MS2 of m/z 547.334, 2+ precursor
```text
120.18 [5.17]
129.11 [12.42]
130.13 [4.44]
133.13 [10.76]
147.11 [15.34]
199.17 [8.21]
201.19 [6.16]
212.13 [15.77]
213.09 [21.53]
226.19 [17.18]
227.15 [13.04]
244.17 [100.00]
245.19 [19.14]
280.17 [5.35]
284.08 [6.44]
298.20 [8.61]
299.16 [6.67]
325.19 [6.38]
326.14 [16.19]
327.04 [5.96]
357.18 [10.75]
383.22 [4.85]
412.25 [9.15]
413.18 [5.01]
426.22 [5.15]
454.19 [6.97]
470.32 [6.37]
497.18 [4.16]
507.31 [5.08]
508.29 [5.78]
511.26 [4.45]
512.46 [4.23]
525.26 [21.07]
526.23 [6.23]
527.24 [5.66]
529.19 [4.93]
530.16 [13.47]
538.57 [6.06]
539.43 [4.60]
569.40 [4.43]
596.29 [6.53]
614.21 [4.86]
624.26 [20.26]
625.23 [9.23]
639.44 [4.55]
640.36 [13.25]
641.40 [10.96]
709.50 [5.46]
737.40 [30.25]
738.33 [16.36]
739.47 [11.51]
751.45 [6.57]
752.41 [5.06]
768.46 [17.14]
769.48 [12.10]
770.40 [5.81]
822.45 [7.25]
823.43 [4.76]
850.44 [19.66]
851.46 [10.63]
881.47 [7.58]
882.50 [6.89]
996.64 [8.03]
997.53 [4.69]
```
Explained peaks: {"147.11": "y1 +K", "244.17": "y2 +P", "357.18": "y3 +L", "454.19": "y4 +P", "624.26": "y6 +GL", "996.64": "y10", "199.17": "b2 +PT", "298.20": "b3 +V", "470.32": "b5 +TA", "527.24": "b6 +G", "640.36": "b7 +L", "737.40": "b8 +P", "850.44": "b9 +L", "129.11": "y1-H2O", "226.19": "y2-H2O", "280.17": "b3-H2O", "709.50": "a8", "822.45": "a9", "625.23": "y6 isotope", "738.33": "b8 isotope", "851.46": "b9 isotope", "997.53": "y10 isotope"}
Match: PTVTAGLPLPK 99%
Chemical formula: C51H88N12O14
Intensity explained: 49%
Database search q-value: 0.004

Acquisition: The biological source of the sample is Mus musculus. Digest: trypsin. MS/MS fragmentation: HCD. Fragment m/z values are accurate only to about 0.5.